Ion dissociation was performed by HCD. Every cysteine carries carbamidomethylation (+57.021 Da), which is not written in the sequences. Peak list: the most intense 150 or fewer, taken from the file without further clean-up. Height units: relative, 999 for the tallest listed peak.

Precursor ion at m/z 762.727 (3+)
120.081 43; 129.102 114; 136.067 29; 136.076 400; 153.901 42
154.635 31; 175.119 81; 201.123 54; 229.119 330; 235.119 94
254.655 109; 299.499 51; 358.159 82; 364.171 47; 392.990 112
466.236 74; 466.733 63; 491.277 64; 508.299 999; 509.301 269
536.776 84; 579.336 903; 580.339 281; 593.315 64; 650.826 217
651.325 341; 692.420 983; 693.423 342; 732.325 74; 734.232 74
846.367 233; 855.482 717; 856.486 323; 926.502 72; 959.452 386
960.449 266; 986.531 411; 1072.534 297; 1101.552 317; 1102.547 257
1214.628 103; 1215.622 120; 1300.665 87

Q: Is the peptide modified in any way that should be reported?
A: No, none to report.

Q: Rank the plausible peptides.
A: LDEMKDNLLLDMYLAPHVR
How sure: 99%

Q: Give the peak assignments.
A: 136.076 -> imm. Y; 175.119 -> y1; 201.123 -> a2; 229.119 -> b2; 235.119 -> int(PH); 254.655 -> y4++; 358.159 -> b3; 491.277 -> y4-NH3; 508.299 -> y4; 509.301 -> y4 M+1; 536.776 -> b9++; 579.336 -> y5; 580.339 -> y5 M+1; 593.315 -> b10++; 650.826 -> b11++; 651.325 -> b11++ M+1; 692.420 -> y6; 693.423 -> y6 M+1; 732.325 -> b6; 846.367 -> b7; 855.482 -> y7; 856.486 -> y7 M+1; 959.452 -> b8; 960.449 -> b8 M+1; 986.531 -> y8; 1072.534 -> b9; 1101.552 -> y9; 1102.547 -> y9 M+1; 1214.628 -> y10; 1215.622 -> y10 M+1